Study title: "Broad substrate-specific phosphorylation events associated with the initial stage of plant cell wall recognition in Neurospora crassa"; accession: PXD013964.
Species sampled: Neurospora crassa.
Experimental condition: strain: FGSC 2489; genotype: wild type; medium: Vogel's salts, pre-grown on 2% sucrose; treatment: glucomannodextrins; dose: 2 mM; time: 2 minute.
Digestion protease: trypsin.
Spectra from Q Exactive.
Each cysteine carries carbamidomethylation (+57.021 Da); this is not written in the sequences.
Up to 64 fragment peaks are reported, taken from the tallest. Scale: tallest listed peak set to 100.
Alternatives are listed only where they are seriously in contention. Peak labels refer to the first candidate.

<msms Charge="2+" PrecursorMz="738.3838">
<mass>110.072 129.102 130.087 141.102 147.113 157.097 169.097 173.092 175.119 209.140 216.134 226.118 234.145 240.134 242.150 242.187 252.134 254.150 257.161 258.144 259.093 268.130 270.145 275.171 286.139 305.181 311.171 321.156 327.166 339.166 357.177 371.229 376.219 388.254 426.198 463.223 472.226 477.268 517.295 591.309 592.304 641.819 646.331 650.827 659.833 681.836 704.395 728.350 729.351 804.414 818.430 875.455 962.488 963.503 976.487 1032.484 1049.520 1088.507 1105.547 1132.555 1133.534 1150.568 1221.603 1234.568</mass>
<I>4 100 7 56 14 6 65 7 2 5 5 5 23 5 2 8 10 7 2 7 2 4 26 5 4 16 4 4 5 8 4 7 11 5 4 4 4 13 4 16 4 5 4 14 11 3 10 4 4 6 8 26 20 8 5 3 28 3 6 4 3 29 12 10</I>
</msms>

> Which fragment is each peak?
147.11 y1 +K, 275.17 y2 +Q, 388.25 y3 +L, 517.30 y4 +E, 646.33 y5 +E, 804.41 y7 +SA, 875.46 y8 +A, 976.49 y9 +T, 1105.55 y10 +E, 1234.57 y11 +E, 681.84 y12^2+ +K, 242.19 b2 +LK, 371.23 b3 +E, 1088.51 b10, 129.10 y1-18, 130.09 y1-17, 257.16 y2-18, 258.14 y2-17, 592.30 b11-18^2+

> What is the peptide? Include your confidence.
{"LKEETASAEELQK": "confident"}
Likely interfering peptide: GVPATSSGNLNTAASK, 2+, precursor 737.88. Ions: 157.10 b2, 234.15 y2, 254.15 b3, 305.18 y3, 376.22 y4, 477.27 y5, 591.31 y6, 704.40 y7, 818.43 y8, 962.49 y10, 1049.52 y11, 1150.57 y12, 1221.60 y13